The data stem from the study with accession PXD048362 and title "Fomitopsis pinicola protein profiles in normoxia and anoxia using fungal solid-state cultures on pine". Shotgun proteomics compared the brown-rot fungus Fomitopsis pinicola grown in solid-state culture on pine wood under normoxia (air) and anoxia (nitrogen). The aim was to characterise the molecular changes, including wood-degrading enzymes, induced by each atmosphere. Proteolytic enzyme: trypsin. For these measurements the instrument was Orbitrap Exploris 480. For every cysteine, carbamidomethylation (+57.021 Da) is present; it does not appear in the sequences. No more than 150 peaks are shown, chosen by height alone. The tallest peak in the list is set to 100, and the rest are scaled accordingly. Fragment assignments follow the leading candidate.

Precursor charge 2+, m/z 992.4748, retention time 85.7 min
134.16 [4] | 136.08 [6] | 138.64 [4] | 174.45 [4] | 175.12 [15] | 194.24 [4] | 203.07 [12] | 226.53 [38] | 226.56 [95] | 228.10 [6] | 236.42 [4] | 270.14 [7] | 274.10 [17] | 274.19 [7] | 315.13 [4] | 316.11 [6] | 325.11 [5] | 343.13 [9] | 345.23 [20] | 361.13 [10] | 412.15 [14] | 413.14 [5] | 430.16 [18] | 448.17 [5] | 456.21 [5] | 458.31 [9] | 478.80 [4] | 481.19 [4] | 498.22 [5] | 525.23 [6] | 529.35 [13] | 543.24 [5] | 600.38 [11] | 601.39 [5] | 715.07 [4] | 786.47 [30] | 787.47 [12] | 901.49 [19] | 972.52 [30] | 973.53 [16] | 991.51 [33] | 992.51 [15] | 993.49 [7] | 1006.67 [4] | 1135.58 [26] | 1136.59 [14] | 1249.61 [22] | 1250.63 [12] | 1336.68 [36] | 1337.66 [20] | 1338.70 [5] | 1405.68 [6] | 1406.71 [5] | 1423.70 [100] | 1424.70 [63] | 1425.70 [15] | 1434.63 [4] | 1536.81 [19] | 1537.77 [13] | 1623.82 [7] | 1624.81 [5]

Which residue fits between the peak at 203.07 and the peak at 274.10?
The observed gap, 71.03, agrees with the residue mass of alanine (A), 71.04.

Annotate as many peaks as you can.
175.12 → y1+ +R
274.19 → y2+ +V
345.23 → y3+ +A
458.31 → y4+ +L
529.35 → y5+ +A
600.38 → y6+ +A
786.47 → y7+ +W
901.49 → y8+ +D
972.52 → y9+ +A
1135.58 → y10+ +Y
1249.61 → y11+ +N
1336.68 → y12+ +S
1423.70 → y13+ +S
1623.82 → y15+ +SI
203.07 → b2+ +SD
274.10 → b3+ +A
361.13 → b4+ +S
448.17 → b5+ +S
1405.68 → y13-H2O+
343.13 → b4-H2O+
430.16 → b5-H2O+
543.24 → b6-H2O+
136.08 → immonium Y
601.39 → y6+ isotope
787.47 → y7+ isotope
973.53 → y9+ isotope
1136.59 → y10+ isotope
1424.70 → y13+ isotope
1425.70 → y13+ 2nd isotope
1624.81 → y15+ isotope

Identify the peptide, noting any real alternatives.
SDASSISSNYADWAALAVR
P(correct): 99%
Lower-ranked matches: none in contention

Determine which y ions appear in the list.
y1, y2, y3, y4, y5, y6, y7, y8, y9, y10, y11, y12, y13 and y15.

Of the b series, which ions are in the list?
b2, b3, b4 and b5.